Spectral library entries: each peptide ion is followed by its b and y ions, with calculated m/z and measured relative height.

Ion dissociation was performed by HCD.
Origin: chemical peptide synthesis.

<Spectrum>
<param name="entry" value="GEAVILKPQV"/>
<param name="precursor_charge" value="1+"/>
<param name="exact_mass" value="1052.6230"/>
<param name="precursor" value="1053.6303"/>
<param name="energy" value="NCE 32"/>
<mass_to_charge>187.071 246.145 258.108 343.198 357.177 470.261 471.293 583.345 584.377 697.461 711.440 808.493 936.551</mass_to_charge>
<rel_int>60 20 480 370 999 859 310 250 100 30 40 40 20</rel_int>
<assignment>"b2" "y2" "b3" "y3" "b4" "b5" "y4" "b6" "y5" "y6" "b7" "b8" "b9"</assignment>
</Spectrum>

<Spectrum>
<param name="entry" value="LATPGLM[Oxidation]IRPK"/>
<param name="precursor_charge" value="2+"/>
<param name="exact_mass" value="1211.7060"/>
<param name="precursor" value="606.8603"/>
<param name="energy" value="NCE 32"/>
<mass_to_charge>147.113 185.128 244.166 286.176 400.267 415.749 464.276 513.351 514.800 550.318 660.386 773.470 830.492 927.544 1028.592</mass_to_charge>
<rel_int>30 270 40 110 20 40 999 40 270 10 60 30 120 370 50</rel_int>
<assignment>"y1" "b2" "y2" "b3" "y3" "y7++" "y8++" "y4" "y9++" "y10++" "y5" "y6" "y7" "y8" "y9"</assignment>
</Spectrum>

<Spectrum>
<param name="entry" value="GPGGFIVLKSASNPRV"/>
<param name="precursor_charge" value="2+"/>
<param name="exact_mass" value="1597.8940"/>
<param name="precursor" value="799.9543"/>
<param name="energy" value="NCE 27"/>
<mass_to_charge>155.081 212.103 269.124 371.240 416.193 485.283 486.285 529.277 535.819 572.315 592.362 628.345 643.352 665.896 694.406 722.917 730.384 741.429 771.444 858.479 869.524 956.556 971.563 1027.594 1070.632 1114.625 1183.716 1228.668 1330.784 1444.827</mass_to_charge>
<rel_int>30 40 90 230 300 80 40 519 40 150 240 490 240 120 130 170 999 519 160 829 180 90 919 100 799 50 300 100 40 70</rel_int>
<assignment>"b2" "b3" "b4" "y3" "b5" "y4" "y9++" "b6" "y10++" "y5" "y11++" "b7" "y6" "y12++" "y13++" "y14++" "y7" "b8" "y15++" "y8" "b9" "b10" "y9" "b11" "y10" "b12" "y11" "b13" "y12" "y14"</assignment>
</Spectrum>

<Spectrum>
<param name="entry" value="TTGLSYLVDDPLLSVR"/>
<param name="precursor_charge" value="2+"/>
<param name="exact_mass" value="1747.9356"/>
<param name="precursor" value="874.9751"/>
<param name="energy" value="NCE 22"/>
<mass_to_charge>175.119 203.103 260.124 274.187 361.219 373.208 460.240 474.303 623.304 645.359 684.440 688.875 736.388 745.417 773.927 799.467 824.451 835.456 914.494 950.483 1013.563 1065.510 1126.647 1275.647 1289.710 1376.742 1388.731 1546.848</mass_to_charge>
<rel_int>90 40 100 70 330 210 150 70 230 20 370 20 300 30 130 310 20 280 999 120 919 140 559 30 250 290 70 20</rel_int>
<assignment>"y1" "b2" "b3" "y2" "y3" "b4" "b5" "y4" "b6" "y11++" "y6" "y12++" "b7" "y13++" "y14++" "y7" "y15++" "b8" "y8" "b9" "y9" "b10" "y10" "b12" "y11" "y12" "b13" "y14"</assignment>
</Spectrum>

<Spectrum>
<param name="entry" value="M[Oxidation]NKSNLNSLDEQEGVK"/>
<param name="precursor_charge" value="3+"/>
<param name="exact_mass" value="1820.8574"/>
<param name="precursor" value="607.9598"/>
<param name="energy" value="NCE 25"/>
<mass_to_charge>147.113 262.086 303.203 352.673 390.181 402.690 409.695 432.245 453.211 459.232 502.748 509.753 559.770 560.304 567.266 591.255 689.346 704.340 804.373 818.383 838.383 905.415 917.457 1004.490 1118.532</mass_to_charge>
<rel_int>65 33 65 33 16 33 131 49 229 65 49 33 65 82 65 115 180 164 999 98 33 115 262 262 98</rel_int>
<assignment>"y1" "b2" "y3" "b6++" "b3" "y7++" "b7++" "y4" "b8++" "y8++" "y9++" "b9++" "y10++" "y5" "b10++" "b5" "y6" "b6" "y7" "b7" "b15++" "b8" "y8" "y9" "y10"</assignment>
</Spectrum>

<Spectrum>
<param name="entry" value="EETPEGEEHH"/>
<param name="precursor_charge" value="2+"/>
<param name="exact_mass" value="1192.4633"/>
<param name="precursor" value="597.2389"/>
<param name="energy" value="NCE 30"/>
<mass_to_charge>156.077 259.092 293.136 360.140 417.672 422.178 468.196 608.242 737.285 834.338 935.385</mass_to_charge>
<rel_int>180 340 50 70 999 80 320 280 130 879 120</rel_int>
<assignment>"y1" "b2" "y2" "b3" "y7++" "y3" "y8++" "y5" "y6" "y7" "y8"</assignment>
</Spectrum>

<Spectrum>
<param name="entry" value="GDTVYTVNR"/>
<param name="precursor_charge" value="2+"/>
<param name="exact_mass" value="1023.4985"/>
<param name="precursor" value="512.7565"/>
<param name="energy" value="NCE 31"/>
<mass_to_charge>173.056 175.119 274.103 289.162 326.674 373.172 388.230 489.278 652.341 751.410 852.457</mass_to_charge>
<rel_int>30 30 190 40 20 30 60 270 999 140 30</rel_int>
<assignment>"b2" "y1" "b3" "y2" "y5++" "b4" "y3" "y4" "y5" "y6" "y7"</assignment>
</Spectrum>

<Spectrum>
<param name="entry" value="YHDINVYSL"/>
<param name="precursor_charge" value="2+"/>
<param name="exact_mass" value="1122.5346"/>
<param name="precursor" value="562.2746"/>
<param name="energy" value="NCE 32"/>
<mass_to_charge>110.071 132.102 219.134 301.130 322.145 371.680 382.197 416.156 496.727 529.241 643.283 742.352 905.415 992.447</mass_to_charge>
<rel_int>60 360 769 290 30 20 40 300 20 160 569 999 140 30</rel_int>
<assignment>"imm. H" "y1" "y2" "b2" "b5++" "b6++" "y3" "b3" "b8++" "b4" "b5" "b6" "b7" "b8"</assignment>
</Spectrum>

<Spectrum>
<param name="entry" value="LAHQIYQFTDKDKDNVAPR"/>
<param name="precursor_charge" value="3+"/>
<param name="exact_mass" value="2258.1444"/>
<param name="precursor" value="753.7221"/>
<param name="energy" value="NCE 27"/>
<mass_to_charge>175.119 185.128 272.172 322.187 343.209 400.225 450.246 521.786 556.320 563.330 579.299 629.823 671.347 703.357 730.862 767.386 794.910 799.442 848.918 852.423 854.452 905.460 914.469 958.979 969.489 1001.520 1038.019 1042.564 1157.591 1217.595 1258.639</mass_to_charge>
<rel_int>36 71 71 607 143 107 392 392 250 250 36 71 214 178 107 178 143 214 785 178 71 963 214 71 999 71 250 71 36 143 71</rel_int>
<assignment>"y1" "b2" "y2" "b3" "y3" "y7++" "b4" "y9++" "y5" "b5" "y10++" "y11++" "y6" "y12++" "b12++" "y13++" "b13++" "y7" "y14++" "b14++" "b7" "y15++" "y8" "b16++" "y16++" "b8" "y17++" "y9" "y10" "b10" "y11"</assignment>
</Spectrum>

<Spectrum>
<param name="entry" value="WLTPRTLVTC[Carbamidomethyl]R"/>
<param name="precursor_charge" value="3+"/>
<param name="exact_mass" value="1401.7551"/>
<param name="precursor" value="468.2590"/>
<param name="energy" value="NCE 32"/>
<mass_to_charge>175.119 300.171 335.150 436.197 453.253 501.779 535.266 552.303 608.845 614.829 648.350 749.397</mass_to_charge>
<rel_int>100 40 20 90 30 360 70 749 999 20 30 70</rel_int>
<assignment>"y1" "b2" "y2" "y3" "y7++" "y8++" "y4" "y9++" "y10++" "b10++" "y5" "y6"</assignment>
</Spectrum>

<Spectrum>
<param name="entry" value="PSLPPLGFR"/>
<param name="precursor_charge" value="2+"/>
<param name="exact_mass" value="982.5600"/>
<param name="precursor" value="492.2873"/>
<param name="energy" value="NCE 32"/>
<mass_to_charge>175.119 185.092 295.176 298.176 343.703 379.209 395.229 400.245 492.293 589.346 686.398 799.482 886.515</mass_to_charge>
<rel_int>20 270 60 70 420 20 20 20 60 250 999 140 210</rel_int>
<assignment>"y1" "b2" "y5++" "b3" "y6++" "y3" "b4" "y7++" "y4" "y5" "y6" "y7" "y8"</assignment>
</Spectrum>

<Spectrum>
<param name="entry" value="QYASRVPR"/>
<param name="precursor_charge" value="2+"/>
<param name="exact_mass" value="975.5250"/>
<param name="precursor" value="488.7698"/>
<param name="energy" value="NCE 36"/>
<mass_to_charge>175.119 264.174 272.172 292.129 307.690 343.209 363.166 371.240 401.714 424.741 606.299 614.373 685.410 705.368 802.421 848.474</mass_to_charge>
<rel_int>999 60 879 220 80 240 160 539 80 260 300 140 360 120 240 160</rel_int>
<assignment>"y1" "y4++" "y2" "b2" "y5++" "y6++" "b3" "y3" "b7++" "y7++" "b5" "y5" "y6" "b6" "b7" "y7"</assignment>
</Spectrum>

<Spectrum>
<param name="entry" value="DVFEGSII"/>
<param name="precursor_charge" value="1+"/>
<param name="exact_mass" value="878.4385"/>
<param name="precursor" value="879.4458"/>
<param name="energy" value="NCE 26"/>
<mass_to_charge>215.103 362.171 491.214 518.282 548.235 635.267 665.350 748.351</mass_to_charge>
<rel_int>285 571 469 326 469 999 285 326</rel_int>
<assignment>"b2" "b3" "b4" "y5" "b5" "b6" "y6" "b7"</assignment>
</Spectrum>